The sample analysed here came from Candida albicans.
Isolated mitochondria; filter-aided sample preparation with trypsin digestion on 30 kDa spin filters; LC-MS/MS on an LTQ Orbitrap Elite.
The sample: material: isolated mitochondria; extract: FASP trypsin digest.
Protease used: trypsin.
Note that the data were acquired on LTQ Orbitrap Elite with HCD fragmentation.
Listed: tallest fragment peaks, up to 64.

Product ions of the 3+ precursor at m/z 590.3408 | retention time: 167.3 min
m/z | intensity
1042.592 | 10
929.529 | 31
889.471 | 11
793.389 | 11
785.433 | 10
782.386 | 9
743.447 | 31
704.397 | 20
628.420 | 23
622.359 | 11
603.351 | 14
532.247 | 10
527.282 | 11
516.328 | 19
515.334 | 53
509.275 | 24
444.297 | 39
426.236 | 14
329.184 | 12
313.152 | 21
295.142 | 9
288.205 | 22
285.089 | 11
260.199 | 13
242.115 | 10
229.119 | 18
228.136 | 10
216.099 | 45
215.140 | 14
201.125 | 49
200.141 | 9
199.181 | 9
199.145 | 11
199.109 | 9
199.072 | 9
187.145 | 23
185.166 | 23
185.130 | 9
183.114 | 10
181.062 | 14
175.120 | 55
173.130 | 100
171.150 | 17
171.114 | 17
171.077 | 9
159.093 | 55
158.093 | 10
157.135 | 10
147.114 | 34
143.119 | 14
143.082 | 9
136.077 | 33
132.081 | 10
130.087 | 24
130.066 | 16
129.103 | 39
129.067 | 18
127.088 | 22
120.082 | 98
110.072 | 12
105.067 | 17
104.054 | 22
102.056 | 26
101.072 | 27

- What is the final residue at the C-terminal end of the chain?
  Arginine, written R.

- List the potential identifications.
  TVPTNLTIWDIAGLVR (confidence 0.99)

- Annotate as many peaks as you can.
  175.120: y1 +R, 444.297: y4 +GLV, 515.334: y5 +A, 628.420: y6 +I, 743.447: y7 +D, 929.529: y8 +W, 201.125: b2 +TV, 158.093: y1-NH3, 183.114: b2-H2O, 173.130: a2, 295.142: PTN-H2O internal, 313.152: PTN internal, 329.184: TNL internal, 426.236: PTNL internal, 159.093: imm. W

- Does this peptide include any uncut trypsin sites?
  No site was missed.